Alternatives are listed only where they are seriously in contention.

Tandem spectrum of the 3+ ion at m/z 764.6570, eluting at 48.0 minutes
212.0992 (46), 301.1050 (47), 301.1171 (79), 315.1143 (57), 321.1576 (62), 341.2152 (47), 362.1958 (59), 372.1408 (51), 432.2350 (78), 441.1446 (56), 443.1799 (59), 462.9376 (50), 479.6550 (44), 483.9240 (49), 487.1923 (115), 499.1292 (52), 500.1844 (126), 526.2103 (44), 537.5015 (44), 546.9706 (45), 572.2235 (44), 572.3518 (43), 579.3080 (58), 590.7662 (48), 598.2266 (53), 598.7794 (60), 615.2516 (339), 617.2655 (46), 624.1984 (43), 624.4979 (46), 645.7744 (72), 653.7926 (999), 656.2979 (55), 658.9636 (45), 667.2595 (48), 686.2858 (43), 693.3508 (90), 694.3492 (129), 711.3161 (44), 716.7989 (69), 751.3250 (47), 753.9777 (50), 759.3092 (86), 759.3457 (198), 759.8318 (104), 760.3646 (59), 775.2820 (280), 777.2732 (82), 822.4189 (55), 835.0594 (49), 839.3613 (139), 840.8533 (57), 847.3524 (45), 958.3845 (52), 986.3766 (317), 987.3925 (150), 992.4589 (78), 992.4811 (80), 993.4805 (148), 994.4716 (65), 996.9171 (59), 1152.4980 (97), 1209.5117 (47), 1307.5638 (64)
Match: (cam)-AGDWQC(cam)PNPGC(cam)GNQNFAWR (65%)
What each peak is: {"653.7926": "y11^2", "615.2516": "b5", "986.3766": "b8", "775.2820": "b6", "759.3457": "y13^2", "839.3613": "y14^2", "487.1923": "b4", "1152.4980": "y9", "693.3508": "y5", "301.1171": "b3", "992.4589": "y8", "432.2350": "y3", "579.3080": "y4", "315.1143": "int PGC(cam)", "598.2266": "b5-NH3", "958.3845": "a8", "1209.5117": "y10", "526.2103": "int PNPGC(cam)"}

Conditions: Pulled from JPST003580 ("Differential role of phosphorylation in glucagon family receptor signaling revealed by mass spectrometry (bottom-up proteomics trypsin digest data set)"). Species of origin: Homo sapiens. Peptides were generated by digestion with trypsin.